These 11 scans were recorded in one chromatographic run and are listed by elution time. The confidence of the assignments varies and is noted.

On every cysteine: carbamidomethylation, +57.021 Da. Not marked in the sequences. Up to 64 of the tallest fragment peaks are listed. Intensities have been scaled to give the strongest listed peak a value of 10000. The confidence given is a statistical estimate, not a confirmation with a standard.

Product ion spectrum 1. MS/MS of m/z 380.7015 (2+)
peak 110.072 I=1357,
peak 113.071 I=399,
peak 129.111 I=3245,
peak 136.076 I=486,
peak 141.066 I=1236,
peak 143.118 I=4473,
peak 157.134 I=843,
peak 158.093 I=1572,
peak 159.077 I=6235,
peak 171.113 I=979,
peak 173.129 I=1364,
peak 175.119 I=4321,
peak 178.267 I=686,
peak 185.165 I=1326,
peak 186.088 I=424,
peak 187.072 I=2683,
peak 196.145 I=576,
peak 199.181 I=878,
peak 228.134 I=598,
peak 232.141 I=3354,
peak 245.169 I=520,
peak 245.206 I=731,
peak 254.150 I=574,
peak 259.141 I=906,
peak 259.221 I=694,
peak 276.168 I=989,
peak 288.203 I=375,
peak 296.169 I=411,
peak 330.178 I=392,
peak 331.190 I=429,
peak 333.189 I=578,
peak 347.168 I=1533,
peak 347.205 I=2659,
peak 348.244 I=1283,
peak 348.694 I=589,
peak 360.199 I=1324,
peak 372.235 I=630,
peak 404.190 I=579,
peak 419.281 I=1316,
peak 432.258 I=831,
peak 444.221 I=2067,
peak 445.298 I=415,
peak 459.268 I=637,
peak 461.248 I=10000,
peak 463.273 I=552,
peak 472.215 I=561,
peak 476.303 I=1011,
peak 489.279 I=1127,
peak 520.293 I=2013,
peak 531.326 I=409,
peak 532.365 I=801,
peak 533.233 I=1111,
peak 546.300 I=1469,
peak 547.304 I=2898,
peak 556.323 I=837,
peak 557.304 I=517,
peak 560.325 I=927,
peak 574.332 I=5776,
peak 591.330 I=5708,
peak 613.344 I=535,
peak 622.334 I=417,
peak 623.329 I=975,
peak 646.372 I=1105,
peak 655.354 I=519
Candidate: DALSAAGR
Assignment confidence: unlikely
Next best: DAANLTR (unlikely)
The fragments do not clearly separate these candidates.
Peak identities under the best match: 461.248 y5, 159.077 a2, 574.332 y6, 175.119 y1, 232.141 y2, 187.072 b2, 444.221 y5-NH3, 158.093 y1-NH3, 556.323 y6-H2O, 557.304 y6-NH3

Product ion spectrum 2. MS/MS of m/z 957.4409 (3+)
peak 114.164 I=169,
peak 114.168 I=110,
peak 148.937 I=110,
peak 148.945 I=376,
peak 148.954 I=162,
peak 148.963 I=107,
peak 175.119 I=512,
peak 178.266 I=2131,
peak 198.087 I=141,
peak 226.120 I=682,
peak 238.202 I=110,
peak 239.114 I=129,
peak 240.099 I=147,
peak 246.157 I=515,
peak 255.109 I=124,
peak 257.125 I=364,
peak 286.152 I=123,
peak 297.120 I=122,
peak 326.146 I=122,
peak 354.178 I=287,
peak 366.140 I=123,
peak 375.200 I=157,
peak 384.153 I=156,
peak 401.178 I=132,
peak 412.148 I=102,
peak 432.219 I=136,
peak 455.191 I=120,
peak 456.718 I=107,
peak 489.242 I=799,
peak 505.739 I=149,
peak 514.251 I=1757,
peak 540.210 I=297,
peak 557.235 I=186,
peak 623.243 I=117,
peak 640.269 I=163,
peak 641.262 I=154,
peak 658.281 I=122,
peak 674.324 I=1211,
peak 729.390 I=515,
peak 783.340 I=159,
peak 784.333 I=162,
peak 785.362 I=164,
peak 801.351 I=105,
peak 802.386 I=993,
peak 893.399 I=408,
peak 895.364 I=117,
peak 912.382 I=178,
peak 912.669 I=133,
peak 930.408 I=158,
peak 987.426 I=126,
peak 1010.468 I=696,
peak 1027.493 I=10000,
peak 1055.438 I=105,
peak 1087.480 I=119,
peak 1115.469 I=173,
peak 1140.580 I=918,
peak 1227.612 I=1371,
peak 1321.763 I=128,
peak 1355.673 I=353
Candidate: ADAGNQTGSQGQGSQQQSLPQQGQGGEAR
Assignment confidence: confident
Cleavages seen: 15 of 28; Species: Rhizobium etli; Residues the ladder does not order: A1-Q6, G8-G11, G13-Q16, P20-Q21, G23-Q24
Peak identities: 1027.493 y10, 514.251 y10++, 1227.612 y12, 674.324 y7, 802.386 y8, 1140.580 y11, 489.242 y5, 1010.468 y10-NH3, 226.120 internal PQ, 246.157 y2, 175.119 y1, 257.125 internal QQ, 1355.673 y13, 540.210 b6-NH3, 354.178 internal PQQ, 557.235 b6, 912.382 b10-H2O, 1115.469 b12, 785.362 y8-NH3, 640.269 b7-H2O, 784.333 b9-H2O, 375.200 y3, 641.262 b7-NH3, 505.739 y10-NH3++, 240.099 b3-H2O, 432.219 y4, 401.178 internal GNQT, 987.426 b11, 658.281 b7, 297.120 b4-H2O, 1087.480 a12, 456.718 y9-H2O++, 412.148 b5-NH3

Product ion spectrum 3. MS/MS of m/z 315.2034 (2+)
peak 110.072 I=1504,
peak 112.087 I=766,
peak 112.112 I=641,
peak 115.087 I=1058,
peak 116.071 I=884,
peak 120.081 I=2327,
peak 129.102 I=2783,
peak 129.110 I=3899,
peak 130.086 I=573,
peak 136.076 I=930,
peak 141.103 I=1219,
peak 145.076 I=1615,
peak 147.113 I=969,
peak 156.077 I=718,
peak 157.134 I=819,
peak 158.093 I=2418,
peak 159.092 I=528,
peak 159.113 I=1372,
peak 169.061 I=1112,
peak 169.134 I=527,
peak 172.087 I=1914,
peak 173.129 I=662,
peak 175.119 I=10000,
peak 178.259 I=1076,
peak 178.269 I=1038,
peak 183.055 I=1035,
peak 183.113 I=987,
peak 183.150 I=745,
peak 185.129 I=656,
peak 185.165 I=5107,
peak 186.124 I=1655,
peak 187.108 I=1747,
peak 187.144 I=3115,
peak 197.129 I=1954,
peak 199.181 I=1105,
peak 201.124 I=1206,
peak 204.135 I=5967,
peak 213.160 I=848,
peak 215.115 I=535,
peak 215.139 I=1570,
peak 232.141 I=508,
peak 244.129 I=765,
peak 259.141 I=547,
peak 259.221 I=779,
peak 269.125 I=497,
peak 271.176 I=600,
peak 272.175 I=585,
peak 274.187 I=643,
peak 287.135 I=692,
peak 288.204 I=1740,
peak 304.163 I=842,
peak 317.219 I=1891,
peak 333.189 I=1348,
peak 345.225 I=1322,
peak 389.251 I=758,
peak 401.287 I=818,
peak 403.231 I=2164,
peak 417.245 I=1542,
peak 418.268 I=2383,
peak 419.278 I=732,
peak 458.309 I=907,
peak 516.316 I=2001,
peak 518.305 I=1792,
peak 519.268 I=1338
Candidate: no reliable match

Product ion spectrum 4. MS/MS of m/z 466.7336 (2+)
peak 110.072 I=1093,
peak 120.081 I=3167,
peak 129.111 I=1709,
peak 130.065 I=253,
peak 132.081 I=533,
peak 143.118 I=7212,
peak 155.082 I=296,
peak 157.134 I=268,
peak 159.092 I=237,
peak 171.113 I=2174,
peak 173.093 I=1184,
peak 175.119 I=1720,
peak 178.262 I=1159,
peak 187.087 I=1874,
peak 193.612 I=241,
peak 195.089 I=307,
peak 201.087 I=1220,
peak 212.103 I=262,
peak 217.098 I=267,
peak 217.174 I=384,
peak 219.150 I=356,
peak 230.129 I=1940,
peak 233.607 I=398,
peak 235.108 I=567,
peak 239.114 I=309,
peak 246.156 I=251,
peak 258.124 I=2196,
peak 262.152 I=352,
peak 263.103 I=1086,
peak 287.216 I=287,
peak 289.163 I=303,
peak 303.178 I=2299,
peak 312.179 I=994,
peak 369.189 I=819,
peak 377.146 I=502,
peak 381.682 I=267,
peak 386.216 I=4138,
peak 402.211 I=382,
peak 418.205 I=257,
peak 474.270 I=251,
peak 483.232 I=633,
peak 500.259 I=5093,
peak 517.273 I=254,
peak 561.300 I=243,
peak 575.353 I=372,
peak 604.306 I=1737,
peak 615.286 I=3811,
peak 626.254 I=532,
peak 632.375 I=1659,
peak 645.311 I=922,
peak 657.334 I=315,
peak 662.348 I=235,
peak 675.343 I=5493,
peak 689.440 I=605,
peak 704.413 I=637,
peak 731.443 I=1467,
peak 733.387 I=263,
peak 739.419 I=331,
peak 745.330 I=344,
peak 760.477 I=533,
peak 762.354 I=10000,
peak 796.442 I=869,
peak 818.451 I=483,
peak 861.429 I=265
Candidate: AVFDNPGGR
Assignment confidence: confident
Cleavages seen: 7 of 8; Species: Rhizobium etli; Residues the ladder does not order: none
Peak identities: 762.354 y7, 143.118 a2, 500.259 y5, 386.216 y4, 615.286 y6, 120.081 immonium F, 171.113 b2, 175.119 y1, 263.103 internal FD, 369.189 y4-NH3, 483.232 y5-NH3, 235.108 internal FD-CO, 377.146 internal FDN, 745.330 y7-NH3, 289.163 y3, 155.082 internal PG, 381.682 y7++, 861.429 y8, 212.103 internal NP, 193.612 y4++

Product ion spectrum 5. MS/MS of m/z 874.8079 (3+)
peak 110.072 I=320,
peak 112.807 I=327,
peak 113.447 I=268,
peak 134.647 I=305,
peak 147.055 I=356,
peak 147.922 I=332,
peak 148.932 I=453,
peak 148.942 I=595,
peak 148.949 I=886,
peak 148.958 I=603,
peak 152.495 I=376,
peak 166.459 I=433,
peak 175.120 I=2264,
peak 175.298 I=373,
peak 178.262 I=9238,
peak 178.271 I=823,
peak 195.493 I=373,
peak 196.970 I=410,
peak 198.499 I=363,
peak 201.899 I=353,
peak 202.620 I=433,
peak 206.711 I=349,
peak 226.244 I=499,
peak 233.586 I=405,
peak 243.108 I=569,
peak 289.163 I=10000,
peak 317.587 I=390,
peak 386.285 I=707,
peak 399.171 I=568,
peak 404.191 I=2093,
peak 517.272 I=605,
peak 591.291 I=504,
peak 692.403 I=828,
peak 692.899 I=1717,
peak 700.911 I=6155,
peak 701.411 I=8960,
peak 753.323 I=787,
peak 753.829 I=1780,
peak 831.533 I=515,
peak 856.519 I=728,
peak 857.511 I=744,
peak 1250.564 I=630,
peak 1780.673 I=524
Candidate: unidentified

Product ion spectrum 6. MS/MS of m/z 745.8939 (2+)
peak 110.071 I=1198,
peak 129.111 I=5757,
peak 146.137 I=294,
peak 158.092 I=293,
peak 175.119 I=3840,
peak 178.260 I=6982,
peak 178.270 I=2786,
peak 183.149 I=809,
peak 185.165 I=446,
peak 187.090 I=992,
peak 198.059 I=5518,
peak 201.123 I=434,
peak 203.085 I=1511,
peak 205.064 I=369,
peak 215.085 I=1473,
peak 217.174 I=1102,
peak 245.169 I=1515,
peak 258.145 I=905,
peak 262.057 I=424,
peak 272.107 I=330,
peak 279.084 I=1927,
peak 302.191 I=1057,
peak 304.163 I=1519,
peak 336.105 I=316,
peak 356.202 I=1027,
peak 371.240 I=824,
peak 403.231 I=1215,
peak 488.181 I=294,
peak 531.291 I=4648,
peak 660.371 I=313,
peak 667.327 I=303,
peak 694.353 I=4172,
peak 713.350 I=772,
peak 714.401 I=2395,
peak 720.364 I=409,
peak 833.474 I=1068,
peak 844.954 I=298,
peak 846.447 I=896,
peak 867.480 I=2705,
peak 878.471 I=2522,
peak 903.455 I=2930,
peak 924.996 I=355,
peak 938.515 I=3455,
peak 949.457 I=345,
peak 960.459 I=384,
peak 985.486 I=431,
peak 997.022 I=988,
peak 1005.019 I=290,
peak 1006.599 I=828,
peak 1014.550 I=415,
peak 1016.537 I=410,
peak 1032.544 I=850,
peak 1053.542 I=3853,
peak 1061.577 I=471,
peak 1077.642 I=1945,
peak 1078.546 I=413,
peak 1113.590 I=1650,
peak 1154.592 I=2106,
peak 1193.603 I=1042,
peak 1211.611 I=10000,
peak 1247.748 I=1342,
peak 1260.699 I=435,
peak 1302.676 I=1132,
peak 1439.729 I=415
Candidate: unknown

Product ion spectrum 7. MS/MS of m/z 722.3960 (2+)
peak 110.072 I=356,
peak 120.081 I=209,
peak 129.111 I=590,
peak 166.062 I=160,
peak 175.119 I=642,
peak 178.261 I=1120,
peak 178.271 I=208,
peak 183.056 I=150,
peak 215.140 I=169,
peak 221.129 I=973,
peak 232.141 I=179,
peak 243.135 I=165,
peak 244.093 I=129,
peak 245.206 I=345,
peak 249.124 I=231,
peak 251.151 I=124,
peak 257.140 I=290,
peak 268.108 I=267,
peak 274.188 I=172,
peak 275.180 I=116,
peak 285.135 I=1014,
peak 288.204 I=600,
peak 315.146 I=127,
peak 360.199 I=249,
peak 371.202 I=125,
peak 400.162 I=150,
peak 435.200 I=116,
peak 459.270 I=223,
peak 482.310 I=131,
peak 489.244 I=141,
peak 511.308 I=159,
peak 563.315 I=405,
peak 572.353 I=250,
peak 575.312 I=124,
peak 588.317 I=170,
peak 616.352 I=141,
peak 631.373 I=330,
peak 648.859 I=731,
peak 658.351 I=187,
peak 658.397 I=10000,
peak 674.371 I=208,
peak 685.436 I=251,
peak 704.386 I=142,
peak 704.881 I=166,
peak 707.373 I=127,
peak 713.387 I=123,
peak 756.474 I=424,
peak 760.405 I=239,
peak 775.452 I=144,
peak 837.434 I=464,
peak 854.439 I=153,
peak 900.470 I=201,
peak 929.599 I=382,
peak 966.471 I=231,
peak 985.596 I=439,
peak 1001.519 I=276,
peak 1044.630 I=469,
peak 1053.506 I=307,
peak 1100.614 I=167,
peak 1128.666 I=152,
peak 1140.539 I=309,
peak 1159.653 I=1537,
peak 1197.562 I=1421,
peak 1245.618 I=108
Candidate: no confident match

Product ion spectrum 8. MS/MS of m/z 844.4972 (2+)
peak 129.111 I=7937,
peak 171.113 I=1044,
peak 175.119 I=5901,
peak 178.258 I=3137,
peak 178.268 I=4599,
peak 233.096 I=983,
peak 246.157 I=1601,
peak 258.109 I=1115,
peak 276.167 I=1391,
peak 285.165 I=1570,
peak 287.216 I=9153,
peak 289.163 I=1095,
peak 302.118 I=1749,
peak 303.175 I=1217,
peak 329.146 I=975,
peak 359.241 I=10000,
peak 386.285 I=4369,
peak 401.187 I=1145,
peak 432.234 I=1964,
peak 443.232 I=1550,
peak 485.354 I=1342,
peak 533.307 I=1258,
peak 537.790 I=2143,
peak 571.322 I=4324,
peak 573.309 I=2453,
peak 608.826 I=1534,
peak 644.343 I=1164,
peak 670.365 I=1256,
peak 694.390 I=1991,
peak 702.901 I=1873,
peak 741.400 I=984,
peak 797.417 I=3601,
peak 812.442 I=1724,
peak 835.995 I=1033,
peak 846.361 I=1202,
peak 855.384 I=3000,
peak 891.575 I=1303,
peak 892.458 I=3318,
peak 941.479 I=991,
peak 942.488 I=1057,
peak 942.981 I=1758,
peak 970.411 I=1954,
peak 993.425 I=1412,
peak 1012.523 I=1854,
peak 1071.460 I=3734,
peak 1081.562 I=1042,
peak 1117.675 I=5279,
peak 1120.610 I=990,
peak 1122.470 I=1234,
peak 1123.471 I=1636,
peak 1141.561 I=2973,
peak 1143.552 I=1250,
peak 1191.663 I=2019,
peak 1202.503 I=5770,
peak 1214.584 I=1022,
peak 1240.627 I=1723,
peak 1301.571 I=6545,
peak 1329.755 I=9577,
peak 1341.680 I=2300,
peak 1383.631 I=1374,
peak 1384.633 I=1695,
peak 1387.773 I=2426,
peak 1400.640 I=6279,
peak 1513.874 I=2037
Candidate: VALPVAALRPEPDLAR
Assignment confidence: probable
Cleavages seen: 7 of 15; Species: Rhizobium etli; Residues the ladder does not order: V1-A2, P4-R9, P10-E11, P12-D13
Peak identities: 359.241 y3, 1329.755 b13, 175.119 y1, 1117.675 b11, 571.322 y5, 797.417 y7, 1387.773 y13-NH3, 1513.874 b15, 694.390 y13-NH3++, 702.901 y13++, 246.157 y2, 891.575 b9, 171.113 b2, 1120.610 y10-NH3

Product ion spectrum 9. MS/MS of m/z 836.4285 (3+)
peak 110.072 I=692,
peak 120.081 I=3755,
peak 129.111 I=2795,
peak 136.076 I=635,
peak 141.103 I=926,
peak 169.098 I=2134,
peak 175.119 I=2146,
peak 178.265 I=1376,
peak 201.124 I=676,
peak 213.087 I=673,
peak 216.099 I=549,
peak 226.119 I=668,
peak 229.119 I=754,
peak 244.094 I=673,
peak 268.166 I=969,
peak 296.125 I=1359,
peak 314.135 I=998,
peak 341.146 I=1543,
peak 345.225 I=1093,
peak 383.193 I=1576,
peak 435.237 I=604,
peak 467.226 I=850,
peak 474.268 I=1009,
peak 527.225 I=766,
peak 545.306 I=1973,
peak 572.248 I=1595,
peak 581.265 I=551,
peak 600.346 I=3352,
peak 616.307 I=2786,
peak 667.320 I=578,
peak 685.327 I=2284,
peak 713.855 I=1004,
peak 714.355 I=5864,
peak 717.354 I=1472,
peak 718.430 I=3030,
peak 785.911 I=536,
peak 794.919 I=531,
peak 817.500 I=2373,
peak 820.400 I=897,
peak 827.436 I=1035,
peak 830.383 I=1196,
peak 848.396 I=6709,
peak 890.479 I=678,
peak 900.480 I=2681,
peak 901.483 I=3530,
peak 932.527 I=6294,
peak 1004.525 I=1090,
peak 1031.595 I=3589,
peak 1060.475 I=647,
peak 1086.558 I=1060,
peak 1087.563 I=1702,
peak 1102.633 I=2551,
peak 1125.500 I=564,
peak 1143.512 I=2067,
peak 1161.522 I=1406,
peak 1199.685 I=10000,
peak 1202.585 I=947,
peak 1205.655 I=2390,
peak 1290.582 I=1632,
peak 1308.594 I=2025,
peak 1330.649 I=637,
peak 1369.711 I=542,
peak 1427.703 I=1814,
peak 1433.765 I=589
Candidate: no peptide assigned

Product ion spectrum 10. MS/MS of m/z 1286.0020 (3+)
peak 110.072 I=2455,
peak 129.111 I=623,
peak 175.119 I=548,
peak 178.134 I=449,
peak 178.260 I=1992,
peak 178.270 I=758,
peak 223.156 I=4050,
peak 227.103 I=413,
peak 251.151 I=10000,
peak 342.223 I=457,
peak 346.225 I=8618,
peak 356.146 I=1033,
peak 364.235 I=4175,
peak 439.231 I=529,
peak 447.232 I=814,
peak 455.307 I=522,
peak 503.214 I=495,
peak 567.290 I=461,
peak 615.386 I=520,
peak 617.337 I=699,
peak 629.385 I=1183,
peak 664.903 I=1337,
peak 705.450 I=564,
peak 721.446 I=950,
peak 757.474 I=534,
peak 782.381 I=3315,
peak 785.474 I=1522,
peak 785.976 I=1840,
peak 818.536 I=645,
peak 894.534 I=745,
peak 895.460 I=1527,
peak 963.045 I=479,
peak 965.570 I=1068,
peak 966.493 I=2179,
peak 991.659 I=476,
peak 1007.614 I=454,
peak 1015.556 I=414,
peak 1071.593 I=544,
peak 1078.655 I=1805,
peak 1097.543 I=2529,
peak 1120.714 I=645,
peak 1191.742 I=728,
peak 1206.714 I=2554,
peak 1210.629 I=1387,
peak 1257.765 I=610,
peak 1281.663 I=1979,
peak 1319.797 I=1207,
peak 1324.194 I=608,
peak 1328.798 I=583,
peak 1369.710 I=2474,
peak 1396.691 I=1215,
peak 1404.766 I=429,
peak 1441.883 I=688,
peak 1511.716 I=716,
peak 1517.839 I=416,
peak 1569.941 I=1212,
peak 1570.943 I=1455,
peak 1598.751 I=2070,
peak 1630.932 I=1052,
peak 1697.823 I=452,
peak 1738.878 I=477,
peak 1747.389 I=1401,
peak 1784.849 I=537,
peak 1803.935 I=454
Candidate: unassigned

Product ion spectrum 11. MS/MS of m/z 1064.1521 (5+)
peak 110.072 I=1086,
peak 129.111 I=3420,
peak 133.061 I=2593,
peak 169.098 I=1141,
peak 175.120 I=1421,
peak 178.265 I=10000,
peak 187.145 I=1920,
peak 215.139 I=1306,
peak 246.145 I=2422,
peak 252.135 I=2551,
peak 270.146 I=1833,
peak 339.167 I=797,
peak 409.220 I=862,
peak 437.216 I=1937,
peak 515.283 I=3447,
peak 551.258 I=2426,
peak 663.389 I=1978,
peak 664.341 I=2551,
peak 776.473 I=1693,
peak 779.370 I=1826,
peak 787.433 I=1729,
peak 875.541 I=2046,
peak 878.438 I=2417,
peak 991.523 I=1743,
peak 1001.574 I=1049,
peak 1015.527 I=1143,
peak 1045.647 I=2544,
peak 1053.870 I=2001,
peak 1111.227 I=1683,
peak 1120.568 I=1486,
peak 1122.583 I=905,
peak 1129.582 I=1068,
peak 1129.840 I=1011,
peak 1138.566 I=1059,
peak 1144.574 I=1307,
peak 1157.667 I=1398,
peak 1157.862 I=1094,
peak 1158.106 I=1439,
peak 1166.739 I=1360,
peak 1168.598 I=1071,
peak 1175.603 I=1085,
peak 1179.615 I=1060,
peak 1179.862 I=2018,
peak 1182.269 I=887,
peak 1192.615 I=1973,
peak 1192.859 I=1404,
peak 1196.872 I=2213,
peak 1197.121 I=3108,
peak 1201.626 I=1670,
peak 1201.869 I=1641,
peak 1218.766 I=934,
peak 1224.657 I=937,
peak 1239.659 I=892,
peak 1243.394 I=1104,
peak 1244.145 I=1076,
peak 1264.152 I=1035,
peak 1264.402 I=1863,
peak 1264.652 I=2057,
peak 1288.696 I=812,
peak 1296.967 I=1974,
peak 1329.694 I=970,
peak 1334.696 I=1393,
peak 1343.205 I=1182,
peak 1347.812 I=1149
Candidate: unassigned

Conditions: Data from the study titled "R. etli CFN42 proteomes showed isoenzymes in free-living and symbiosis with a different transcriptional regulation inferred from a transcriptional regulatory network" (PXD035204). The sample was obtained from Rhizobium etli CFN 42. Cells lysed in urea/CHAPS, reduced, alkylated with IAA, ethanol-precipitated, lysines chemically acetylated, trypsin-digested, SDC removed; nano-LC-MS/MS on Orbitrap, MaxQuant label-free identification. Sample details: strain: CFN42; material: free-living cells; setting: free-living culture; time: 6 h growth; medium: minimal medium with ammonium chloride and succinate. The digesting enzyme was trypsin. Which instrument and fragmentation? LTQ and HCD.